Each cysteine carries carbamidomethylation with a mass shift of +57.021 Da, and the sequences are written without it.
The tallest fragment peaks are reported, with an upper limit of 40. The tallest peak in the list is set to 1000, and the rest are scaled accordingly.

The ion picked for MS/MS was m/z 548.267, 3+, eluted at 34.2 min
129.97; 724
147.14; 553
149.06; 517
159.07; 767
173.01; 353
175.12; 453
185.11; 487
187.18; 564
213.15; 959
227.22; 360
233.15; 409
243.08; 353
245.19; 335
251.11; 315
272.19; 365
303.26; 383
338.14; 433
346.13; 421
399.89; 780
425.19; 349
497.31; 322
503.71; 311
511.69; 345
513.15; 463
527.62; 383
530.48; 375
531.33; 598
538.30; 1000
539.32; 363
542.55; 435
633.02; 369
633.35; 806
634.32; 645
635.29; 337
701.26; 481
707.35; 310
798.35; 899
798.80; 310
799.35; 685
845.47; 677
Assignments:
* 175.12 = y(1)
* 338.14 = y(2)
* 399.89 = y(6)(2+)
* 425.19 = y(3)
* 538.30 = y(4)
* 539.32 = y(4) iso1
* 542.55 = prec-H2O(3+)
* 633.35 = b(5)
* 701.26 = y(5)
* 798.35 = y(6)
* 845.47 = b(7)
Best hit: YRSPEPDPYLSYR
Certainty: confident
Not ruled out: none
Modifications: none
Formula: C75H107N19O23
Calculated mass: 1641.7787 Da
Intensity explained: 33%
Cleavages seen: 7 of 12
Protein's organism: Mus musculus
Order taken from the database: Y1-E5, P6-D7

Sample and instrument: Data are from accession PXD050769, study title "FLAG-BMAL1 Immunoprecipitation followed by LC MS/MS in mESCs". The sample is from Mus musculus. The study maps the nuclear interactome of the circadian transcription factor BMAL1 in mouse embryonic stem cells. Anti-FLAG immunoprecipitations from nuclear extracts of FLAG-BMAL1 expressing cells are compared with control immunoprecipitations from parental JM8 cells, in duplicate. Experimental condition: strain: embryonic stem cells; material: nuclear extract; genotype: FLAG-BMAL1 expressing; treatment: anti-FLAG immunoprecipitation; extract: anti-FLAG pull-down, on-bead tryptic digest. Cleaved with trypsin. MS2 spectra: HCD, acquired on LTQ Orbitrap. Fragment m/z values are accurate only to about 0.5.